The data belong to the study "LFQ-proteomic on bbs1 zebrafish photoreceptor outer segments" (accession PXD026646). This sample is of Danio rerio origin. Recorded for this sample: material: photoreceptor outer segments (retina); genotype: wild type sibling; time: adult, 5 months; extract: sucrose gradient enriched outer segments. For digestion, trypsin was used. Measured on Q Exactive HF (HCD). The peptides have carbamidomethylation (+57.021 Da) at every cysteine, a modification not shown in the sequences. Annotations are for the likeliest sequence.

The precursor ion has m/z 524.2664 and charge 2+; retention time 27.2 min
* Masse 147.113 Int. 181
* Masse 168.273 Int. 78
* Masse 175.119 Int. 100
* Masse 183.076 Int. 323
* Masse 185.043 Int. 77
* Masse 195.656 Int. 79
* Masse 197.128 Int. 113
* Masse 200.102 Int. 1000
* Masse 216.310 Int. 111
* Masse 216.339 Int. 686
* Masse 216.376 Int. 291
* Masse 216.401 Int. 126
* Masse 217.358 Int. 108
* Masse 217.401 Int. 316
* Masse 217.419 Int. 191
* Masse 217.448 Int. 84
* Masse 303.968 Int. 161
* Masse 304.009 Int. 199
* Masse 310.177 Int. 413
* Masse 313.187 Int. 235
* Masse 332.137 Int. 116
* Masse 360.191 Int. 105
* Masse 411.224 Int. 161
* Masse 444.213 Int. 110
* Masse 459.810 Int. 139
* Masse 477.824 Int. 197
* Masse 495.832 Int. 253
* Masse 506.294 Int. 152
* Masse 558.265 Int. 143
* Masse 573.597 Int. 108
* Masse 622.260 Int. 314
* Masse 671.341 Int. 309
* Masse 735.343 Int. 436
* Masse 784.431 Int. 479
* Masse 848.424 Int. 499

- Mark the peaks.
  175.119  y1
183.076  b2-17
200.102  b2
313.187  b3
558.265  y5-64
622.260  y5
671.341  y6-64
735.343  y6
784.431  y7-64
848.424  y7

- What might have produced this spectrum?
  AQILNDM[Oxidation]AR - 99%

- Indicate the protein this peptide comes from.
  Sodium/potassium/calcium exchanger 1 (slc24a1, A0A8M3AJK7), residues 427 to 435.

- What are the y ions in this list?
  y1, y5, y6 and y7.

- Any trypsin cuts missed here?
  None were missed.